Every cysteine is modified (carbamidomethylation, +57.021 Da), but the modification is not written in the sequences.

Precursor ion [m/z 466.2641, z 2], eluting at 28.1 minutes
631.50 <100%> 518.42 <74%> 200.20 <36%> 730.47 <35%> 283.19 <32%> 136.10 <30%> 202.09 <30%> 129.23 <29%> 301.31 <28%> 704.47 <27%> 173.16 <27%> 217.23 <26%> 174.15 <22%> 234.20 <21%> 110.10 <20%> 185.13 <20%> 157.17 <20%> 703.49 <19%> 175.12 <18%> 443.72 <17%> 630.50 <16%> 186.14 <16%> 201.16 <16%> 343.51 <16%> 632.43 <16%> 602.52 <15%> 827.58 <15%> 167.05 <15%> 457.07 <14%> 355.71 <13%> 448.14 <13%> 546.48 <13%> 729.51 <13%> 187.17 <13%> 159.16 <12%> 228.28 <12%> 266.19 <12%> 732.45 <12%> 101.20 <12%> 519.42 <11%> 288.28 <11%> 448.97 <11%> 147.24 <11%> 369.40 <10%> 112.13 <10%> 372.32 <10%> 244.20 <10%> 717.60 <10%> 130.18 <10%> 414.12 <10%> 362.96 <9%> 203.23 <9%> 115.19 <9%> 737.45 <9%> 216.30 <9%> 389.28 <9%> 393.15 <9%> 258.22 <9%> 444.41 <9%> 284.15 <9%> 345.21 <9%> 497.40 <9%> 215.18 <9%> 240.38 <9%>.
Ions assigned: 129.23 y1-18; 147.24 y1; 185.13 b2-17; 202.09 b2; 217.23 y2-17; 234.20 y2; 283.19 b3-18; 301.31 b3; 372.32 y4-18; 414.12 b4; 518.42 y6; 519.42 y6 isotope; 631.50 y7; 632.43 y7 isotope; 730.47 y8
Likeliest peptide: NSVIGAGVSK
Conf.: 99%
Other possibilities: none found
Modifications: none
Molecular formula: C39H70N12O14
Cleavages seen: 5 of 9
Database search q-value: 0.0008
Organism: Deinococcus radiodurans
Precursor neutral mass: 930.514 Da
Order not shown by the fragments: N1-S2, G5-V8

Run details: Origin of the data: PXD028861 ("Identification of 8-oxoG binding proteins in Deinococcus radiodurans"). The sample derives from Deinococcus radiodurans R1 = ATCC 13939 = DSM 20539. Lysates were pulled down with biotinylated 8-oxoG or unmodified 24-mer RNA on streptavidin beads and eluted with high salt. The eluate was run briefly into SDS-PAGE and digested with trypsin in-gel. LC-MS/MS on Orbitrap, with Sequest HT spectral counting. The sample: strain: R1 (ATCC 13939); material: whole-cell lysate; genotype: wild type; treatment: 8-oxoG-modified RNA bait; medium: TGY; time: harvested at OD600 0.8; extract: RNA affinity pull-down eluate. Proteins were proteolysed with trypsin. Fragmentation was done with HCD. MS2 resolution: low (0.5 m/z tolerance).